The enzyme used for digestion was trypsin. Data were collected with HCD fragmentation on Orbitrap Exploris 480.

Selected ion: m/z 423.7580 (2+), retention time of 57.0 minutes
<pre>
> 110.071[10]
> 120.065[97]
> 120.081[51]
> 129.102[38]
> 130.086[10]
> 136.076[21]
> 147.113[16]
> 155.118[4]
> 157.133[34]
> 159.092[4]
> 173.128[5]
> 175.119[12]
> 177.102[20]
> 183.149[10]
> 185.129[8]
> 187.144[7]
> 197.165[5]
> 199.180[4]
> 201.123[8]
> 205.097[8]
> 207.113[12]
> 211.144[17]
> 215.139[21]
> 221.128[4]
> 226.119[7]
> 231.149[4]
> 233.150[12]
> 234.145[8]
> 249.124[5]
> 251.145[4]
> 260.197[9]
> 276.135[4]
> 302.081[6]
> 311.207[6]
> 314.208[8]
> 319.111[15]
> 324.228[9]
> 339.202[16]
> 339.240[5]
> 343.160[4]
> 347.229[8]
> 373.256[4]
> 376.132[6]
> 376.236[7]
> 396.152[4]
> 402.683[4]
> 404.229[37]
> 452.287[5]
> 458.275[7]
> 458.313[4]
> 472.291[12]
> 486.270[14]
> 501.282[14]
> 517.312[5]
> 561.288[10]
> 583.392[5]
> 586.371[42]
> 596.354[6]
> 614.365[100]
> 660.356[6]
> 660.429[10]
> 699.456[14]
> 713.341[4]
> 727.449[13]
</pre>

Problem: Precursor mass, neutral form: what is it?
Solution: With 1.00728 as the proton mass, (m/z − 1.00728) × 2 = 845.501 Da.

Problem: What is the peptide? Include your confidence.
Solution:
1. KFGAPLIT (90%)

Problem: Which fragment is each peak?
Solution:
120.065,y1
120.081,imm. F
177.102,int FG-CO
183.149,int PL-CO
205.097,int FG
211.144,int PL
215.139,y2-H2O
226.119,int GAP
233.150,y2
251.145,b5 2+
276.135,int FGA
324.228,int PLI
339.202,int GAPL
376.236,a4
404.229,b4
501.282,b5
586.371,a6
596.354,b6-H2O
614.365,b6
699.456,a7
727.449,b7

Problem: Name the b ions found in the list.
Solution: b4, b5, b6 and b7.

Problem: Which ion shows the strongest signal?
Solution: mz=614.365; ion=b6; description=the first 6 residues (KFGAPL), charge 1+

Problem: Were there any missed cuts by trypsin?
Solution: The chain stayed uncut after K1, which makes 1.

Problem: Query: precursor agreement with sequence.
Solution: The calculated m/z equals 423.7578; accordingly, the error equals +0.4 ppm.